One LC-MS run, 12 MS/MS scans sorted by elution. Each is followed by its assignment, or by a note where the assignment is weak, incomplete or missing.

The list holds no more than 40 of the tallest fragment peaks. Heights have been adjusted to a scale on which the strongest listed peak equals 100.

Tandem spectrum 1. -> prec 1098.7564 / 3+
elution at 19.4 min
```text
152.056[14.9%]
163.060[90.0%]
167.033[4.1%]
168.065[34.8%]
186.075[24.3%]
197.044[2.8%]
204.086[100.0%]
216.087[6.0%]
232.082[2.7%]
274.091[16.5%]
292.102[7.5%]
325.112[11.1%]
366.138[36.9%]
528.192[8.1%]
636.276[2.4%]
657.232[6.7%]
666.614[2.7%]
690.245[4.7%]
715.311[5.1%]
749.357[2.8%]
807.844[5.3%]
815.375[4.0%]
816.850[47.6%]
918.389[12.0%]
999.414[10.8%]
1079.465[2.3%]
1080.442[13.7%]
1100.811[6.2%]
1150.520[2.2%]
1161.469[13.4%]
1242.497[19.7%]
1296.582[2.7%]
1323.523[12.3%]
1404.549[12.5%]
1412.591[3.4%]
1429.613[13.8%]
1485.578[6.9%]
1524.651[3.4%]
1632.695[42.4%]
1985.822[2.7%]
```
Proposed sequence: no confident match

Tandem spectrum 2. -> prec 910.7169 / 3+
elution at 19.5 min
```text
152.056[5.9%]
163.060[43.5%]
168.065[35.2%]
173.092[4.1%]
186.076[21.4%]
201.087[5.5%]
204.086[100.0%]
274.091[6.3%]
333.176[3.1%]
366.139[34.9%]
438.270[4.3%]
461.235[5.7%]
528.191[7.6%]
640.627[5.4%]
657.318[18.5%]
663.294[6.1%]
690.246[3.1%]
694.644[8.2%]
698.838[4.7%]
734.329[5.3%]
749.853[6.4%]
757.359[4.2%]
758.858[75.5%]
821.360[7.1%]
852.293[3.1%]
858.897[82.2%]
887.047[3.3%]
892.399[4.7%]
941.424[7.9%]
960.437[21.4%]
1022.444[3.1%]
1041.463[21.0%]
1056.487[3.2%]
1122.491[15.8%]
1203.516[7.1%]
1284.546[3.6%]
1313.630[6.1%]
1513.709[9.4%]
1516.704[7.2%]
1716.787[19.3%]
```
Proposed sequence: AEPPLNASASDQGEK with an N-glycan of about 1216 Da, composition not settled
Chance of being right: 90%
Peak identities:
204.086,HexNAc
858.897,Y1++
168.065,HexNAc-2H2O
366.139,HexHexNAc
960.437,Y2++
186.076,HexNAc-H2O
1041.463,Y3++
1716.787,Y1
657.318,y(13)++
1122.491,Y4++
1513.709,Y0
694.644,Y3+++
528.191,Hex2HexNAc
821.360,y(8)
1203.516,Y5++
663.294,y(6)
1313.630,y(13)
461.235,y(4)
201.087,b(2)
640.627,Y2+++
734.329,y(7)
892.399,y(9)
757.359,Y0++
173.092,a(2)
333.176,y(3)

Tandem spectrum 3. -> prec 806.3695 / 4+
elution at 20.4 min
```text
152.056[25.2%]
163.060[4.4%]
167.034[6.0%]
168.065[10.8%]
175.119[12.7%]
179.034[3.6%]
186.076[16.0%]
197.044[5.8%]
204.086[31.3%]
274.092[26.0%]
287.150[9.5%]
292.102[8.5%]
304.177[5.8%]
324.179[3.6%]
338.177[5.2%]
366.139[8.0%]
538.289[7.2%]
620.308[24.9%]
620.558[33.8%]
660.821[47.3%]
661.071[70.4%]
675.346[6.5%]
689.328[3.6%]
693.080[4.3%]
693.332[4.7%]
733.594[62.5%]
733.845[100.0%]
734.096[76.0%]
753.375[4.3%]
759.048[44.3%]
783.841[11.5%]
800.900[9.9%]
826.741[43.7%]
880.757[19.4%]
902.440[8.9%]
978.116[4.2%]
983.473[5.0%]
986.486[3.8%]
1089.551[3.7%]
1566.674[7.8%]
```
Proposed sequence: no reliable match

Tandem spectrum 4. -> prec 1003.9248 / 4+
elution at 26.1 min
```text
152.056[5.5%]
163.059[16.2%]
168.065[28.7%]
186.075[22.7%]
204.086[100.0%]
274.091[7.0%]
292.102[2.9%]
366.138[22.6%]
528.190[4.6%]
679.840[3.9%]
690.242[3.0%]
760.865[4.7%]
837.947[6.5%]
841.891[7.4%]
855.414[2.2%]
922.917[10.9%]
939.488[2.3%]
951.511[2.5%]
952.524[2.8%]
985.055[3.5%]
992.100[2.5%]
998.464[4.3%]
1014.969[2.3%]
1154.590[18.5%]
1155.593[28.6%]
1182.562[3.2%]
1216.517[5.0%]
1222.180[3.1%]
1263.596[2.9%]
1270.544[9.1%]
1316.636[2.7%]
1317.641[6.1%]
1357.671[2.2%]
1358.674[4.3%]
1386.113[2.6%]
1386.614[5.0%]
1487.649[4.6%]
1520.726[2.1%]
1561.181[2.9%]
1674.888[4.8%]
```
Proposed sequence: no peptide assigned

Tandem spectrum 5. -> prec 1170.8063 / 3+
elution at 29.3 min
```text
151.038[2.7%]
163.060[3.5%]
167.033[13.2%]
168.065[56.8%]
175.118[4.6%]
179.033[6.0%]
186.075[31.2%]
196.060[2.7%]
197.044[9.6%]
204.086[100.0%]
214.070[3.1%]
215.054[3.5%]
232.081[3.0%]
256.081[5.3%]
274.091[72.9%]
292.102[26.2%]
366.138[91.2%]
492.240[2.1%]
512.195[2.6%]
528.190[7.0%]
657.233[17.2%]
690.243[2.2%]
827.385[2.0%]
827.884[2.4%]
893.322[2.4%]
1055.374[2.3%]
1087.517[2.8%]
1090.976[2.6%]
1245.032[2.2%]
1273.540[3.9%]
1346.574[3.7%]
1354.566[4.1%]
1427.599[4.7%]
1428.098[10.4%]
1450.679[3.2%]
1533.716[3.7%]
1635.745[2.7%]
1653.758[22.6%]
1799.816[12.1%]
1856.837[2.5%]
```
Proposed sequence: unidentified

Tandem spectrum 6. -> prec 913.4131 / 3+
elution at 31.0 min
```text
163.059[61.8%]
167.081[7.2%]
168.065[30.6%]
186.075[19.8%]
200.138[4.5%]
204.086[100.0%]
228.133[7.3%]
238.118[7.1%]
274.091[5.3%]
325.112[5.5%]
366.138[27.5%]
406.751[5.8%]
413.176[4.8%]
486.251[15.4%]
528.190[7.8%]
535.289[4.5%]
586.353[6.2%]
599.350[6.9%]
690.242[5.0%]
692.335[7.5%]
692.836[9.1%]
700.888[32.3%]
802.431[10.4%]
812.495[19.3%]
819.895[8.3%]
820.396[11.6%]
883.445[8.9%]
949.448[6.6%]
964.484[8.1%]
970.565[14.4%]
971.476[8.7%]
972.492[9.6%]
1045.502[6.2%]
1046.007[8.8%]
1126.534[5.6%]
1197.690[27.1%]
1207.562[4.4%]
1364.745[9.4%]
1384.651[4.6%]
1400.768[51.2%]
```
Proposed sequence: NLSAPVTLNLR plus an N-glycan near 1541 Da; its composition is open
Chance of being right: 90%
Peak identities:
204.086,HexNAc
1400.768,Y1
700.888,Y1++
168.065,HexNAc-2H2O
366.138,HexHexNAc
1197.690,Y0
186.075,HexNAc-H2O
812.495,y(7)
970.565,y(9)
802.431,Y2++
883.445,Y3++
1046.007,Y5++ isotope
964.484,Y4++
528.190,Hex2HexNAc
228.133,b(2)
599.350,y(5)-NH3
1045.502,Y5++
406.751,y(7)++
200.138,a(2)
535.289,Y2+++

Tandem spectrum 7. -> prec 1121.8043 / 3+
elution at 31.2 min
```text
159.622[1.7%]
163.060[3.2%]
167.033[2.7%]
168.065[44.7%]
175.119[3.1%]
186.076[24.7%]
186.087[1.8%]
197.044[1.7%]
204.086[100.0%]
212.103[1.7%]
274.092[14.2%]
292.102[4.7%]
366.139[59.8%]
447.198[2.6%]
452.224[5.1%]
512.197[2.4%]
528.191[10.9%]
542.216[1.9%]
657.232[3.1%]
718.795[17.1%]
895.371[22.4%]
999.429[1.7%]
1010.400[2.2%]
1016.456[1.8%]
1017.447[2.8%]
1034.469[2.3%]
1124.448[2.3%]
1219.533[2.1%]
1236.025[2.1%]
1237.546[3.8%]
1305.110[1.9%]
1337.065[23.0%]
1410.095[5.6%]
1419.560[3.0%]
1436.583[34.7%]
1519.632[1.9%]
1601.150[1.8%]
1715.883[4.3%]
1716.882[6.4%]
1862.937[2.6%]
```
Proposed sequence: NFNASWNSIPNTNDPC(cam)ADNYR carrying about 892 Da of N-glycan of unsettled composition, taking the precursor as the M+1 isotope peak
Chance of being right: 90%
Peak identities:
204.086,HexNAc
366.139,HexHexNAc
168.065,HexNAc-2H2O
1436.583,y(12)
186.076,HexNAc-H2O
1337.065,Y1++
895.371,y(7)
718.795,y(12)++
528.191,Hex2HexNAc
452.224,y(3)
175.119,y(1)
1419.560,y(12)-NH3
1017.447,b(9)-NH3
447.198,b(4)
1034.469,b(9)
1124.448,y(9)
1010.400,y(8)
542.216,internal PNTND
1519.632,Y3++
186.087,internal NA
1016.456,b(9)-H2O
212.103,internal PN

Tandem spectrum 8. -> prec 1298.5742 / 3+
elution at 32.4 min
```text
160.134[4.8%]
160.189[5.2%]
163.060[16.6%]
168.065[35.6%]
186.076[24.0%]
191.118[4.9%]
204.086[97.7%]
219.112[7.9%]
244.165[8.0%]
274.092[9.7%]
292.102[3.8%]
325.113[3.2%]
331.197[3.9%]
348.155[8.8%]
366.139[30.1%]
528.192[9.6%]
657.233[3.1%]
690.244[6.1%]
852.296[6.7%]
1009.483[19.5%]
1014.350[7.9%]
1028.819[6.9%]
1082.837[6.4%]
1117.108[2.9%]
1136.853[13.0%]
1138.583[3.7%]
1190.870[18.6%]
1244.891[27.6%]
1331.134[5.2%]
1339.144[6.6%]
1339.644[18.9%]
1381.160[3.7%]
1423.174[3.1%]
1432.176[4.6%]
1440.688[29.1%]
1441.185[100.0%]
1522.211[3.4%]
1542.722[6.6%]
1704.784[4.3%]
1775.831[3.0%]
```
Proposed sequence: FAEINGSALC(cam)SYNLKPSEYTTSPK plus an N-glycan near 1216 Da; its composition is open
Chance of being right: 90%
Peak identities:
204.086,HexNAc
168.065,HexNAc-2H2O
366.139,HexHexNAc
1440.688,Y1++
186.076,HexNAc-H2O
1009.483,y(9)
1339.644,Y0++ isotope
528.192,Hex2HexNAc
348.155,b(3)
244.165,y(2)
219.112,b(2)
1339.144,Y0++
191.118,a(2)
331.197,y(3)

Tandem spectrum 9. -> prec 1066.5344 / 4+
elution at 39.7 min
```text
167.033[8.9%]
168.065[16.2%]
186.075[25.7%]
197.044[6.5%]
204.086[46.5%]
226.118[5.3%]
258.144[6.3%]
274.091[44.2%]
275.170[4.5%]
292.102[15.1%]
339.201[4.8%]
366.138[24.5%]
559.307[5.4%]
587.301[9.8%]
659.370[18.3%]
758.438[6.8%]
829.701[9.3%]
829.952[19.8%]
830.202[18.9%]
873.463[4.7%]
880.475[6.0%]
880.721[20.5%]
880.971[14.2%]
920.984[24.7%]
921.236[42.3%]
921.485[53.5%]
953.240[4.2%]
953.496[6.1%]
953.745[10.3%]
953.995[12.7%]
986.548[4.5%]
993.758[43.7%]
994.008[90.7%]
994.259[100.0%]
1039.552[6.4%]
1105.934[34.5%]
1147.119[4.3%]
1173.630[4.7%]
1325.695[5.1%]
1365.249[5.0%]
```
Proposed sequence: none found

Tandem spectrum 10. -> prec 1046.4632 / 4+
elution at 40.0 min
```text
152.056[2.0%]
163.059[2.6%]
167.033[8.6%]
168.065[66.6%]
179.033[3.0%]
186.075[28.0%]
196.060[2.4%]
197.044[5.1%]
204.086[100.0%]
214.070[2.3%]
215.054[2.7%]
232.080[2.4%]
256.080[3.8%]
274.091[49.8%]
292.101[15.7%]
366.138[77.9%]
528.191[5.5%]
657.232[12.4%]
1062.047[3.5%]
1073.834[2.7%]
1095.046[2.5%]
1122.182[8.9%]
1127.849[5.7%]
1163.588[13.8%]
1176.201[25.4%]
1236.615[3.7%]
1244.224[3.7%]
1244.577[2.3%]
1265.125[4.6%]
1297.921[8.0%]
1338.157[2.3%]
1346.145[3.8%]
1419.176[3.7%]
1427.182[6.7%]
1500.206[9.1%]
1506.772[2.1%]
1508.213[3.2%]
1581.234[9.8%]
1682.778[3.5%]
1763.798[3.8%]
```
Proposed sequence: unknown

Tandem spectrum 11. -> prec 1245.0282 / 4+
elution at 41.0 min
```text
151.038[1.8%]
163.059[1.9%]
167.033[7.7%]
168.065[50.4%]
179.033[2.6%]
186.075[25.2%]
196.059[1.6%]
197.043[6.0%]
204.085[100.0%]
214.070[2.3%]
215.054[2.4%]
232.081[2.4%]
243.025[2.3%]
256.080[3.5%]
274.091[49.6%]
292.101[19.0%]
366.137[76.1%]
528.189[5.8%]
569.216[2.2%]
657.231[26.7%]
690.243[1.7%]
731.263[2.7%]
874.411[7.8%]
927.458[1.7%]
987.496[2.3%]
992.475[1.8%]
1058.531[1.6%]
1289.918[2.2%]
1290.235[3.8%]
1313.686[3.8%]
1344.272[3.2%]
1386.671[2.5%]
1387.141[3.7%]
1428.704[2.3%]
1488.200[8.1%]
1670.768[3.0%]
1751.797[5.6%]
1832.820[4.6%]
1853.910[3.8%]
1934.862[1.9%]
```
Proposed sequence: NISDGFDGIPDNVDAALALPAHSYSGR carrying about 2205 Da of N-glycan of unsettled composition
Chance of being right: 90%
Peak identities:
204.085,HexNAc
366.137,HexHexNAc
168.065,HexNAc-2H2O
274.091,NeuAc-H2O
657.231,HexHexNAcNeuAc
186.075,HexNAc-H2O
292.101,NeuAc
1488.200,Y1++
874.411,y(8)
528.189,Hex2HexNAc
1751.797,Y4++
1832.820,Y5++
1853.910,y(18)
1313.686,y(13)
1670.768,Y3++
1386.671,Y0++
987.496,y(9)
1428.704,y(14)
992.475,Y1+++
927.458,y(18)++
1058.531,y(10)

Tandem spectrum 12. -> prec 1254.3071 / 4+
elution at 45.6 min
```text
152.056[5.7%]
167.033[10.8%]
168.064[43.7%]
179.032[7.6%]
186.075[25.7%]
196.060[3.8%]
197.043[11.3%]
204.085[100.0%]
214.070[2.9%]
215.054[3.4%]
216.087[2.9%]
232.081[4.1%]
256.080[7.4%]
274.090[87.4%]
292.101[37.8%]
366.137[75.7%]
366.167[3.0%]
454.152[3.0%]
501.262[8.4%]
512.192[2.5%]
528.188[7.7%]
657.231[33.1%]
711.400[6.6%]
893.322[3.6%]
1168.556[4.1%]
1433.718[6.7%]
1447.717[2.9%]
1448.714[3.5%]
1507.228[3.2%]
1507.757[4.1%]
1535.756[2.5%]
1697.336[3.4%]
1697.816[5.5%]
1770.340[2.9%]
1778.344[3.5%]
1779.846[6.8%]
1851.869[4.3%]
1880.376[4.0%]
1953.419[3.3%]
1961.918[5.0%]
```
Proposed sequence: unassigned

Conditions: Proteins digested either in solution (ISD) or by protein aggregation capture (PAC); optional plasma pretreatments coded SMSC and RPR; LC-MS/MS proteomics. The digestion used trypsin. The method of fragmentation was HCD.